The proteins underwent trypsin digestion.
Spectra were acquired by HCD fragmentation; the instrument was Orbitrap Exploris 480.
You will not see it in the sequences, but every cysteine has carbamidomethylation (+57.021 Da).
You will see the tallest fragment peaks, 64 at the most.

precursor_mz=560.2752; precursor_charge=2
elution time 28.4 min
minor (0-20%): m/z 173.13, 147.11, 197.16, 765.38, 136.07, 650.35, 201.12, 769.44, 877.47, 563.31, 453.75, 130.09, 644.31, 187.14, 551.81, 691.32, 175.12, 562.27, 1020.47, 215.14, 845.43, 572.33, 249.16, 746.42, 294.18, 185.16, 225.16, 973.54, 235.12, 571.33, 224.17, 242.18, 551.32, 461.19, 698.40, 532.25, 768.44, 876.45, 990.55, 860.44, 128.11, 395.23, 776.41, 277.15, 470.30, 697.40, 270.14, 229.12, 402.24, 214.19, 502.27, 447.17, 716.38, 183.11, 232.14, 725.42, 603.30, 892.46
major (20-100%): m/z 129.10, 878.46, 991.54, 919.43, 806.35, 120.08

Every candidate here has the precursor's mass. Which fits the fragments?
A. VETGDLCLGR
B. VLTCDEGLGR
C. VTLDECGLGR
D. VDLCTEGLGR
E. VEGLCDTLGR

Choose C, VTLDECGLGR. Series b and y, matched ions: 4 for A, 5 for B, 9 for C, 4 for D and 4 for E.

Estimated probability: 99%
Fragment annotation:
a2+ 173.13
y1+ 175.12
b2-H2O+ 183.11
b2+ 201.12
y2+ 232.14
y4+ 402.24
y5+ 562.27
y6+ 691.32
y7+ 806.35
y8+ 919.43
y9+ 1020.47